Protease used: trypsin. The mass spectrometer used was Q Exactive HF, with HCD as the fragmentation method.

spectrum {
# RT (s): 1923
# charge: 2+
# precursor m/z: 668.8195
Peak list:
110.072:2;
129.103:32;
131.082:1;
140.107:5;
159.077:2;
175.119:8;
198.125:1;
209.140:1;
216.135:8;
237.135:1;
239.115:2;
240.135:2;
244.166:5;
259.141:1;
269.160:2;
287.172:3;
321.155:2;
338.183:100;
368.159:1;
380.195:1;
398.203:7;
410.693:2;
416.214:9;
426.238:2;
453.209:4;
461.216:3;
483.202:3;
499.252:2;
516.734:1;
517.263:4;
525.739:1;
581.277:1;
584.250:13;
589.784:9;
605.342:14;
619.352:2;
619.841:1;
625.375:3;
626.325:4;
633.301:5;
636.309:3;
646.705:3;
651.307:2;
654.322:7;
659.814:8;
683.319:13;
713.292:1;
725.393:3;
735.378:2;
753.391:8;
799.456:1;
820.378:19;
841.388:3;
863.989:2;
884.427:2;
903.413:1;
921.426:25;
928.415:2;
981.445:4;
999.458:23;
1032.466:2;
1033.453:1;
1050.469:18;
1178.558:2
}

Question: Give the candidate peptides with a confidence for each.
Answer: ASKETHVMDYR - near certain

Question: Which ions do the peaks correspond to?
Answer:
mz,ion
338.183,y2
921.426,y7
999.458,b9
820.378,y6
1050.469,y8
584.250,y4
683.319,y5
589.784,y9++
416.214,b4
753.391,b7
659.814,parent-H2O++
175.119,y1
216.135,int. SK
654.322,b6
398.203,b4-H2O
633.301,y10++
453.209,y3
981.445,b9-H2O
517.263,b5
626.325,a6
287.172,b3
483.202,int. HVMD
461.216,y7++
725.393,a7
636.309,b6-H2O
321.155,y2-NH3
499.252,b5-H2O
1032.466,y8-H2O
269.160,b3-H2O
159.077,b2
884.427,b8
239.115,int. TH
1178.558,y9
110.072,H immonium
735.378,b7-H2O
410.693,y6++
198.125,int. SK-H2O
525.739,y8++
581.277,y9-NH3++
131.082,a2
903.413,y7-H2O
516.734,y8-H2O++
237.135,int. HV
368.159,int. ETH
209.140,int. HV-CO

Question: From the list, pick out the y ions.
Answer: y1, y2, y3, y4, y5, y6, y7, y8, y9 and y10.

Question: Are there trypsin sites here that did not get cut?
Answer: The number of missed sites is 1: after K3.